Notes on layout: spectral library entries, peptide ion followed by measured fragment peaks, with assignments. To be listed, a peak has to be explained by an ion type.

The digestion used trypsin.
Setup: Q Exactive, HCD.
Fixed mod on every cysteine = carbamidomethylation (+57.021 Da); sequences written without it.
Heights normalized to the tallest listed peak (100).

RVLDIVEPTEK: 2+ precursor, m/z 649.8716
102.055	28 "E immonium"
129.102	93 "y1-H2O"
130.086	42 "y1-NH3"
147.113	84 "y1"
258.144	21 "y2-H2O"
276.155	19 "y2"
456.246	20 "y4-H2O"
474.256	72 "y4"
484.290	32 "b4"
640.865	36 "prec-H2O 2+"
696.443	24 "b6"
815.457	14 "y7"
825.483	100 "b7"
1152.622	21 "b10"
Probability: 99%

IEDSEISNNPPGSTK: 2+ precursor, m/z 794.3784
129.102	10 "y1-H2O"
130.086	4 "y1-NH3"
147.112	6 "y1"
199.071	3 "SE-H2O internal"
203.066	3 "DS internal"
215.139	33 "a2"
217.081	7 "SE internal"
243.133	34 "b2"
248.160	9 "y2"
314.097	13 "EDS-H2O internal"
330.166	6 "a3"
332.109	12 "EDS internal"
335.192	6 "y3"
358.160	21 "b3"
392.213	6 "y4"
427.180	8 "b4-H2O"
445.193	11 "b4"
461.152	10 "EDSE internal"
471.253	5 "y5-H2O"
489.266	24 "y5"
546.239	7 "a5"
556.223	17 "b5-H2O"
568.311	6 "y6-H2O"
574.234	29 "b5"
586.318	100 "y6"
659.323	6 "a6"
669.302	4 "b6-H2O"
687.316	8 "b6"
700.363	18 "y7"
785.869	6 "prec-NH3 2+"
814.401	18 "y8"
884.407	6 "y9-NH3"
901.436	79 "y9"
985.415	5 "b9-NH3"
997.492	6 "y10-NH3"
1014.521	41 "y10"
1143.564	12 "y11"
1230.596	12 "y12"
1345.617	30 "y13"
Probability: 99%

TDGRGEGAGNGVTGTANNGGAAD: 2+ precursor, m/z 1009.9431
229.093	16 "NN internal"
257.125	18 "GGAA internal"
300.132	12 "ANN internal"
372.156	20 "y5-H2O"
430.206	7 "b4"
504.200	19 "y6"
616.266	33 "b6"
618.250	16 "y7"
673.294	14 "b7"
727.308	7 "b8-NH3"
744.330	32 "b8"
749.330	17 "b17-H2O 2+"
801.345	7 "b9"
815.358	7 "b18 2+"
847.361	21 "y10"
863.386	16 "b20-H2O 2+"
863.868	18 "b20-NH3 2+"
872.390	8 "b20 2+"
899.404	17 "b21-NH3 2+"
907.907	17 "b21 2+"
915.399	29 "b10"
934.413	8 "b22-H2O 2+"
948.398	38 "y11"
1000.931	15 "prec-H2O 2+"
1071.482	100 "b12"
1172.528	55 "b13"
1229.556	15 "b14"
1330.597	35 "b15"
1401.630	42 "b16"
1403.624	7 "y17"
1515.674	26 "b17"
1629.728	18 "b18"
Probability: 99%